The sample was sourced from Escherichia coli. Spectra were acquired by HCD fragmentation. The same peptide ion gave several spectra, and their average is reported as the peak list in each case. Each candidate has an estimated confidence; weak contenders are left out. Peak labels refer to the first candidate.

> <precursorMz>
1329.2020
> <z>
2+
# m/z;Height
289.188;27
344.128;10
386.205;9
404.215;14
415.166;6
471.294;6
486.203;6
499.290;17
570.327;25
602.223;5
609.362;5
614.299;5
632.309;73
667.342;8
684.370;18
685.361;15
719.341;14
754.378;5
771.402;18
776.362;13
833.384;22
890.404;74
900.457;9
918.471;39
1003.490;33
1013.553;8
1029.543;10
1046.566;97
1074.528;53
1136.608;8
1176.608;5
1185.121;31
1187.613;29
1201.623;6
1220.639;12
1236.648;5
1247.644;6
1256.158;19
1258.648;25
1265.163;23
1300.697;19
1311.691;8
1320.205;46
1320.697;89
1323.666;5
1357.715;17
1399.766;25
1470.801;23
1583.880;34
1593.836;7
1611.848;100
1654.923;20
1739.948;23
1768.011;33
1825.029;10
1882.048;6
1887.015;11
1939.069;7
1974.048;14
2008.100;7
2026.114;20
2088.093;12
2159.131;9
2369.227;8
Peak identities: [(289.188, "y3"), (404.215, "y4"), (632.309, "y6"), (719.341, "y7"), (776.362, "y8"), (833.384, "y9"), (890.404, "y10"), (1003.490, "y11"), (1074.528, "y12"), (1187.613, "y13"), (1300.697, "y14"), (1399.766, "y15"), (1611.848, "y17"), (1739.948, "y18"), (1887.015, "y19"), (1974.048, "y20"), (2088.093, "y21"), (2159.131, "y22"), (1136.608, "y23++"), (1236.648, "y25++"), (1265.163, "y26++"), (386.205, "b4"), (499.290, "b5"), (570.327, "b6"), (684.370, "b7"), (771.402, "b8"), (918.471, "b9"), (1046.566, "b10"), (1258.648, "b12"), (1357.715, "b13"), (1470.801, "b14"), (1583.880, "b15"), (1654.923, "b16"), (1768.011, "b17"), (1825.029, "b18"), (1882.048, "b19"), (1939.069, "b20"), (2026.114, "b21"), (1013.553, "b21++"), (2369.227, "b24"), (1185.121, "b24++"), (1220.639, "b25++"), (1256.158, "b26++"), (614.299, "y6-H2O"), (1593.836, "y17-H2O"), (667.342, "b7-NH3"), (754.378, "b8-NH3"), (900.457, "b9-H2O"), (1029.543, "b10-NH3"), (2008.100, "b21-H2O"), (1176.608, "b24-NH3++"), (1247.644, "b26-NH3++"), (471.294, "a5"), (1320.205, "prec-H2O++"), (1320.697, "prec-NH3++"), (344.128, "int PMD"), (415.166, "int PMDA"), (486.203, "int PMDAA"), (609.362, "int PDVIIA")]
Peptide call: KGAELANSFKPDVIIALGGGSPMDAAK
P(correct): 99%
Formula: C117H193N31O37S
Intensity explained: 97%
Protein match: Bifunctional aldehyde-alcohol dehydrogenase AdhE (adhE, P0A9Q7)
Residues: 527-553
Organism: Escherichia coli
Stretches of unproven order: A3-E4, P11-D12, P22-M23